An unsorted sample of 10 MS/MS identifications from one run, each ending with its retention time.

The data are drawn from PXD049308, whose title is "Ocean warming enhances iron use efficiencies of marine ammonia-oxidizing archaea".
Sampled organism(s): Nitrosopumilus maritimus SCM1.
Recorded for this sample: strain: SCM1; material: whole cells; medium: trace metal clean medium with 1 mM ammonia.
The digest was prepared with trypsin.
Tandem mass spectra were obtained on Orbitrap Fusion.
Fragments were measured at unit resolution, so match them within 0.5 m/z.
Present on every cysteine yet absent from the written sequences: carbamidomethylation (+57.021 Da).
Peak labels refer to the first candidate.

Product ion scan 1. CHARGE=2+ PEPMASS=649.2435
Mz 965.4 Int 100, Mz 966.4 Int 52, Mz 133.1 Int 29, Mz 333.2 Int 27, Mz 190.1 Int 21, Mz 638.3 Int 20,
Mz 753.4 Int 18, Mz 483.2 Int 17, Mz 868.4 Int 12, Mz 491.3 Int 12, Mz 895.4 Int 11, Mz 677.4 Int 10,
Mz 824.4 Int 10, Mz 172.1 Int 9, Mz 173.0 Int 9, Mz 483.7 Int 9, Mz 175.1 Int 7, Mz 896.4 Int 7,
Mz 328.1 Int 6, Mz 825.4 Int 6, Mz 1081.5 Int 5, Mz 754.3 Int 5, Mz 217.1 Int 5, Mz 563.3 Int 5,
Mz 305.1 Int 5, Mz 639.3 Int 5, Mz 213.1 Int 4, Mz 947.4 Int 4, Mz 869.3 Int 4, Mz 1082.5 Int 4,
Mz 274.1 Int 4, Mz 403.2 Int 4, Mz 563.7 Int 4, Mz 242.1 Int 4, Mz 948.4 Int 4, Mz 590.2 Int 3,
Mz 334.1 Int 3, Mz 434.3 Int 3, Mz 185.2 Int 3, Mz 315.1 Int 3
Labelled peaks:
* 175.1 = y1 +R
* 434.3 = y4 +SGD
* 491.3 = y5 +G
* 638.3 = y6 +F
* 753.4 = y7 +D
* 868.4 = y8 +D
* 965.4 = y9 +P
* 483.2 = y9++
* 563.3 = y10++ +C
* 173.0 = b2 +DG
* 333.2 = b3 +C
* 947.4 = y9-H2O
* 315.1 = b3-H2O
* 305.1 = a3
* 639.3 = y6 isotope
* 754.3 = y7 isotope
* 869.3 = y8 isotope
* 966.4 = y9 isotope
Match: DGCPDDFGSGDR
Chance of being right: 0.99
tR = 8.1 min

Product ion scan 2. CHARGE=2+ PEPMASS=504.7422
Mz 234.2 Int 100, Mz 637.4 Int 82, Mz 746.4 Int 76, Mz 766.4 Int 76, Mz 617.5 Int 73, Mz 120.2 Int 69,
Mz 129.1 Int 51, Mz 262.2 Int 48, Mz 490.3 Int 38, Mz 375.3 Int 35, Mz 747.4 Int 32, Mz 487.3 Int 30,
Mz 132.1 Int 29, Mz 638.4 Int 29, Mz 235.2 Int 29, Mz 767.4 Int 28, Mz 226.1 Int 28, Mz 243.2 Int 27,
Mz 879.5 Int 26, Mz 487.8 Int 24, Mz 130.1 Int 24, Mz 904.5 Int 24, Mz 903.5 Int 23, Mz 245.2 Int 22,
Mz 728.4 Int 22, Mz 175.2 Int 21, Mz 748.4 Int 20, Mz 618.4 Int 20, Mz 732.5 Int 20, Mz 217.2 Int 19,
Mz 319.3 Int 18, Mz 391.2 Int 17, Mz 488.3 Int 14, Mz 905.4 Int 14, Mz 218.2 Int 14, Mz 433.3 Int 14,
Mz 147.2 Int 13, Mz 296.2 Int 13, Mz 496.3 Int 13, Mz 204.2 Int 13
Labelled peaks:
* 175.2 = y1 +R
* 262.2 = y2 +S
* 375.3 = y3 +I
* 490.3 = y4 +D
* 637.4 = y5 +F
* 319.3 = y5++
* 766.4 = y6 +E
* 243.2 = b2 +NQ
* 245.2 = y2-NH3
* 226.1 = b2-NH3
* 120.2 = imm F
* 638.4 = y5 isotope
* 767.4 = y6 isotope
Match: NQEFDISR
Chance of being right: 0.99
tR = 13.0 min

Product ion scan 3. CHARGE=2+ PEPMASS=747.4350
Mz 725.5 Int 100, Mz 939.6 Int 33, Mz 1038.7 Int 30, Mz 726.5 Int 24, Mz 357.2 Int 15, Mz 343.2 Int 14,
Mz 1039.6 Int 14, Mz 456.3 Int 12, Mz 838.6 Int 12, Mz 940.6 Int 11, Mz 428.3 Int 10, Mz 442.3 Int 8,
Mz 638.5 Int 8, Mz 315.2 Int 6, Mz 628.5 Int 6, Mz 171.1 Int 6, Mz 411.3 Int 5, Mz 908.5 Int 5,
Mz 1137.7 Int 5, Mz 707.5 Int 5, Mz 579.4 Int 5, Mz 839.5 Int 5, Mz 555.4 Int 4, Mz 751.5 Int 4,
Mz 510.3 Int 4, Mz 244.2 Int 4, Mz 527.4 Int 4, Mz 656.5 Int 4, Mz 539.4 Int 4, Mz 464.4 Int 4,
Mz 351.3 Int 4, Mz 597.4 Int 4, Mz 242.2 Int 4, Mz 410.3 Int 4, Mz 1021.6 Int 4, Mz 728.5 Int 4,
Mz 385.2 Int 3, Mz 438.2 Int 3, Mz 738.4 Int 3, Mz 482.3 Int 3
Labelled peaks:
* 628.5 = y6
* 725.5 = y7 +P
* 838.6 = y8 +L
* 939.6 = y9 +T
* 1038.7 = y10 +V
* 1137.7 = y11 +V
* 171.1 = b2 +IG
* 242.2 = b3 +A
* 357.2 = b4 +D
* 456.3 = b5 +V
* 555.4 = b6 +V
* 656.5 = b7 +T
* 244.2 = y2-H2O
* 707.5 = y7-H2O
* 1021.6 = y10-NH3
* 438.2 = b5-H2O
* 638.5 = b7-H2O
* 751.5 = b8-H2O
* 428.3 = a5
* 527.4 = a6
* 738.4 = precursor-H2O++
* 726.5 = y7 isotope
* 839.5 = y8 isotope
* 940.6 = y9 isotope
* 1039.6 = y10 isotope
Match: IGADVVTLPPGVLDK
Chance of being right: 0.99
tR = 33.7 min

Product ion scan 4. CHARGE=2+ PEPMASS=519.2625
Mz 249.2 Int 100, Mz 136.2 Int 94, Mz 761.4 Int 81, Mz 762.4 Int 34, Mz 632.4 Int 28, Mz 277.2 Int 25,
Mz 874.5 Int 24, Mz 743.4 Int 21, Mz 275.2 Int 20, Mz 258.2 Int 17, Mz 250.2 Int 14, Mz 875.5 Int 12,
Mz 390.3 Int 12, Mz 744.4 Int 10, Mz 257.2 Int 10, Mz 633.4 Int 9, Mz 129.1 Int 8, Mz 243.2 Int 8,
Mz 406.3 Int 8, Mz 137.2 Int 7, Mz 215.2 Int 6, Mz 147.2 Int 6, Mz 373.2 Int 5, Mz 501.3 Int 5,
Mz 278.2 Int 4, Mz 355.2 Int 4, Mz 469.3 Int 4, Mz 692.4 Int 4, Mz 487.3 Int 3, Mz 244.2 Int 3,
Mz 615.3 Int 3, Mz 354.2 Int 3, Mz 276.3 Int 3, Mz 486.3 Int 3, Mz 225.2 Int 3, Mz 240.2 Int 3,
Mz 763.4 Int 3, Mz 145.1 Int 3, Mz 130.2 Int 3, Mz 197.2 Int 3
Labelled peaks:
* 147.2 = y1 +K
* 275.2 = y2 +Q
* 390.3 = y3 +D
* 632.4 = y5 +LE
* 761.4 = y6 +E
* 874.5 = y7 +L
* 277.2 = b2 +YL
* 406.3 = b3 +E
* 763.4 = b6 +LED
* 129.1 = y1-H2O
* 257.2 = y2-H2O
* 258.2 = y2-NH3
* 373.2 = y3-NH3
* 615.3 = y5-NH3
* 743.4 = y6-H2O
* 249.2 = a2
* 633.4 = y5 isotope
* 762.4 = y6 isotope
* 875.5 = y7 isotope
Match: YLELEDQK
Chance of being right: 0.99
tR = 14.2 min

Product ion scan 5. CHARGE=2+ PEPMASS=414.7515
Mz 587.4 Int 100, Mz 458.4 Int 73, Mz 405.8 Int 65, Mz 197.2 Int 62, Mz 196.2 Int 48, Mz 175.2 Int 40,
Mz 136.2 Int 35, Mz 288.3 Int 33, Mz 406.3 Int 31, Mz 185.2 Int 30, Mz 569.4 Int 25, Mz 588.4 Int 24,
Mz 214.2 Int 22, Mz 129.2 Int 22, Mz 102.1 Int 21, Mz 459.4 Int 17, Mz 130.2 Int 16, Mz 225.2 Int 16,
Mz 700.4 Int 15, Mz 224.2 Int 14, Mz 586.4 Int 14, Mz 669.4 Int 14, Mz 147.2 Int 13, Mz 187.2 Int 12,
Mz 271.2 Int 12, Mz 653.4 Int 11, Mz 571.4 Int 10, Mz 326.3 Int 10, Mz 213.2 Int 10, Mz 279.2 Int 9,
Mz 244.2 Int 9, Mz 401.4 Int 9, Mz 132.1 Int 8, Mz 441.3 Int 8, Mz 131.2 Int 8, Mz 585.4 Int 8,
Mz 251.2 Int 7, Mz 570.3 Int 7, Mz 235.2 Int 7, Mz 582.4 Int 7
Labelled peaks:
* 175.2 = y1 +R
* 288.3 = y2 +I
* 401.4 = y3 +I
* 458.4 = y4 +G
* 587.4 = y5 +E
* 700.4 = y6 +L
* 271.2 = y2-NH3
* 441.3 = y4-NH3
* 569.4 = y5-H2O
* 224.2 = b2-H2O
* 225.2 = b2-NH3
* 214.2 = a2
* 405.8 = precursor-H2O++
* 459.4 = y4 isotope
* 588.4 = y5 isotope
Match: QLEGIIR
Chance of being right: 0.99
tR = 16.8 min

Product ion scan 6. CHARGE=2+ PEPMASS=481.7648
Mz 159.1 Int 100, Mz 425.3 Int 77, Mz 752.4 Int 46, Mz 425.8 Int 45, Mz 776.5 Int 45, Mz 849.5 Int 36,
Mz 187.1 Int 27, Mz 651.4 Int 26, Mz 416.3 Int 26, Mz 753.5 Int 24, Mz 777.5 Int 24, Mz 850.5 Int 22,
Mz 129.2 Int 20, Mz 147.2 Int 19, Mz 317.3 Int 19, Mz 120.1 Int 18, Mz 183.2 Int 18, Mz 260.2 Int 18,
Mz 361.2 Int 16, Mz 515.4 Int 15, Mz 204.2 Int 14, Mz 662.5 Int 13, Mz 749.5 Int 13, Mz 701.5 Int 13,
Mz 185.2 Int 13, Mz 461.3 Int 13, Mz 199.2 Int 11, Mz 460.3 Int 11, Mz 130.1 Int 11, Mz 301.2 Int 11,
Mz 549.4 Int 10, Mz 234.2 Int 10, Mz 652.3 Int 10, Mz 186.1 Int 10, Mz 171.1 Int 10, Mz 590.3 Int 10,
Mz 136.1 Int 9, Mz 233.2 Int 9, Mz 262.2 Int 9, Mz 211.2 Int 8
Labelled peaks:
* 147.2 = y1 +K
* 260.2 = y2 +L
* 651.4 = y5 +FDE
* 752.4 = y6 +T
* 849.5 = y7 +P
* 425.3 = y7++
* 211.2 = b2 +LP
* 129.2 = y1-H2O
* 183.2 = a2
* 120.1 = imm F
* 652.3 = y5 isotope
* 753.5 = y6 isotope
* 850.5 = y7 isotope
Match: LPTFDELK
Chance of being right: 0.99
tR = 27.0 min

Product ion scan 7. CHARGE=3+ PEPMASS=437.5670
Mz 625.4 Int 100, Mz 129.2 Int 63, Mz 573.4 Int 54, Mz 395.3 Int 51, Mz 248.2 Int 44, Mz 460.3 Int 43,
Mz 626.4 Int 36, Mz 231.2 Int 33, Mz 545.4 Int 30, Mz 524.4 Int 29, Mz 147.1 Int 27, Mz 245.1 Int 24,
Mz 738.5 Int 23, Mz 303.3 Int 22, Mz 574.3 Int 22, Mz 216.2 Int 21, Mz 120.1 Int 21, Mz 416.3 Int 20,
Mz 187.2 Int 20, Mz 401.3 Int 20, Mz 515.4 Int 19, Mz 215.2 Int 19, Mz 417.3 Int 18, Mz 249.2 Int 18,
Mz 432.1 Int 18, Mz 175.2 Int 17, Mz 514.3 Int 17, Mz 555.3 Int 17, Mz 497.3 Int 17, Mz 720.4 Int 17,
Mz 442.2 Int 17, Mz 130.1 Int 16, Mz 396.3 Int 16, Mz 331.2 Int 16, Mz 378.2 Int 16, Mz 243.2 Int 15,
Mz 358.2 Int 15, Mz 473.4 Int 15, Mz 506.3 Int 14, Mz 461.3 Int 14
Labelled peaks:
* 147.1 = y1 +K
* 248.2 = y2 +T
* 395.3 = y3 +F
* 524.4 = y4 +E
* 625.4 = y5 +T
* 738.5 = y6 +L
* 216.2 = b2 +SK
* 331.2 = b3 +D
* 460.3 = b4 +E
* 573.4 = b5 +I
* 129.2 = y1-H2O
* 378.2 = y3-NH3
* 506.3 = y4-H2O
* 720.4 = y6-H2O
* 442.2 = b4-H2O
* 555.3 = b5-H2O
* 303.3 = a3
* 120.1 = imm F
* 396.3 = y3 isotope
* 461.3 = b4 isotope
* 574.3 = b5 isotope
* 626.4 = y5 isotope
Match: SKDEILTEFTK
Chance of being right: 0.99
tR = 24.2 min

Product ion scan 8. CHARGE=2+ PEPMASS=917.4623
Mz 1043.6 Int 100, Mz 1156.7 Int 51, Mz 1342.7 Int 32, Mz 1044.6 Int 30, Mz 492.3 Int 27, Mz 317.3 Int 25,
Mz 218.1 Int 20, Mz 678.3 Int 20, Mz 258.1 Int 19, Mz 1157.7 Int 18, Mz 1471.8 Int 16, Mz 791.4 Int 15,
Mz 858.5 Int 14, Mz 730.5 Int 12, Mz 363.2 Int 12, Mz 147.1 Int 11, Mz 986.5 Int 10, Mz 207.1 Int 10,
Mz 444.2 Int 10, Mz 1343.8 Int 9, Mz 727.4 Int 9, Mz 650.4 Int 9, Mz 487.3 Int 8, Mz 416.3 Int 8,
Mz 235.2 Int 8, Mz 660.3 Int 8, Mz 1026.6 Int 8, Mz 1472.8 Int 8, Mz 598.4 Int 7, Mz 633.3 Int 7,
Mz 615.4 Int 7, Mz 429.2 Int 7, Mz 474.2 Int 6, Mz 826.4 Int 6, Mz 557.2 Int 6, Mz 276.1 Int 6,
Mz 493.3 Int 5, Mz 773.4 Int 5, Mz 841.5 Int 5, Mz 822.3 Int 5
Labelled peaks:
* 147.1 = y1 +K
* 218.1 = y2 +A
* 317.3 = y3 +V
* 416.3 = y4 +V
* 487.3 = y5 +A
* 615.4 = y6 +Q
* 730.5 = y7 +D
* 858.5 = y8 +Q
* 986.5 = y9 +Q
* 1043.6 = y10 +G
* 1156.7 = y11 +L
* 1342.7 = y12 +W
* 1471.8 = y13 +E
* 235.2 = b2 +SF
* 363.2 = b3 +Q
* 492.3 = b4 +E
* 678.3 = b5 +W
* 791.4 = b6 +L
* 598.4 = y6-NH3
* 841.5 = y8-NH3
* 1026.6 = y10-NH3
* 727.4 = y13-H2O++
* 474.2 = b4-H2O
* 660.3 = b5-H2O
* 773.4 = b6-H2O
* 207.1 = a2
* 650.4 = a5
* 493.3 = b4 isotope
* 1044.6 = y10 isotope
* 1157.7 = y11 isotope
* 1343.8 = y12 isotope
* 1472.8 = y13 isotope
Match: SFQEWLGQQDQAVVAK
Chance of being right: 0.99
tR = 33.8 min

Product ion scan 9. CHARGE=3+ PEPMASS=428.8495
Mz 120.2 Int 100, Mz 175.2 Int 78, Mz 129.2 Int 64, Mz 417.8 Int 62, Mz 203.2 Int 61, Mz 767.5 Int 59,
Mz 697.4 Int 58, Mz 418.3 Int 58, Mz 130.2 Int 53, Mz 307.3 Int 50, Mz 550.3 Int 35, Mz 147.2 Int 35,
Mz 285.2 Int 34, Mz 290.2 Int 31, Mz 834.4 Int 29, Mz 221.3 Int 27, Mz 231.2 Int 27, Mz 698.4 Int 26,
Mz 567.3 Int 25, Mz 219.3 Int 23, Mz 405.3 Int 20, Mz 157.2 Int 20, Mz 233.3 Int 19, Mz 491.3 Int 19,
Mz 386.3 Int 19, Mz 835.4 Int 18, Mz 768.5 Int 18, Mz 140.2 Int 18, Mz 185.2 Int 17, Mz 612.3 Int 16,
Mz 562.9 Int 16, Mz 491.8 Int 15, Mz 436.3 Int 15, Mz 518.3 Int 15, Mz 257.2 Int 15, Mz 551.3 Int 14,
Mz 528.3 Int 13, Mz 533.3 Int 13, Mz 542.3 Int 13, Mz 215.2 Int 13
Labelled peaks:
* 147.2 = y1 +K
* 307.3 = y2 +C
* 436.3 = y3 +E
* 550.3 = y4 +N
* 697.4 = y5 +F
* 834.4 = y6 +H
* 417.8 = y6++
* 491.3 = y7++ +F
* 203.2 = b2 +DS
* 129.2 = y1-H2O
* 290.2 = y2-NH3
* 185.2 = b2-H2O
* 175.2 = a2
* 120.2 = imm F
* 551.3 = y4 isotope
* 698.4 = y5 isotope
* 835.4 = y6 isotope
Match: DSTFHFNECK
Chance of being right: 0.99
tR = 14.0 min

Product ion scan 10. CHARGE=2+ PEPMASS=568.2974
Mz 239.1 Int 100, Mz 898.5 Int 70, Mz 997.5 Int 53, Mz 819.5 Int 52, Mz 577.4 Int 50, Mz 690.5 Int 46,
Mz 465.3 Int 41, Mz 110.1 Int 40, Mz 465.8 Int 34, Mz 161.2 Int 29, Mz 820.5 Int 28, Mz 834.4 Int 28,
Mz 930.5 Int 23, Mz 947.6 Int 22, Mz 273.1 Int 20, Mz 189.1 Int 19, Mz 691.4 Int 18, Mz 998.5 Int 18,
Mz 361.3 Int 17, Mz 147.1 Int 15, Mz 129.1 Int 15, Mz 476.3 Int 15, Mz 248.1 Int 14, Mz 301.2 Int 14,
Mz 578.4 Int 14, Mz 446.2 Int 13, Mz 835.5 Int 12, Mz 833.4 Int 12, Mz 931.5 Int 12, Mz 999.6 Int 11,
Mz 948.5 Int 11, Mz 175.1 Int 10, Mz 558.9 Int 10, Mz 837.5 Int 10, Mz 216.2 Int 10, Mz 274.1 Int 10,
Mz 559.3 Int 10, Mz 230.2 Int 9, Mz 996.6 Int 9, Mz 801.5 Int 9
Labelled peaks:
* 147.1 = y1 +K
* 248.1 = y2 +T
* 361.3 = y3 +L
* 476.3 = y4 +D
* 577.4 = y5 +T
* 690.5 = y6 +I
* 819.5 = y7 +E
* 947.6 = y8 +Q
* 189.1 = b2 +TS
* 446.2 = b4 +QE
* 129.1 = y1-H2O
* 230.2 = y2-H2O
* 801.5 = y7-H2O
* 930.5 = y8-NH3
* 465.3 = y8-H2O++
* 161.2 = a2
* 578.4 = y5 isotope
* 691.4 = y6 isotope
* 820.5 = y7 isotope
* 931.5 = y8-NH3 isotope
* 948.5 = y8 isotope
Match: TSQEITDLTK
Chance of being right: 0.99
tR = 13.3 min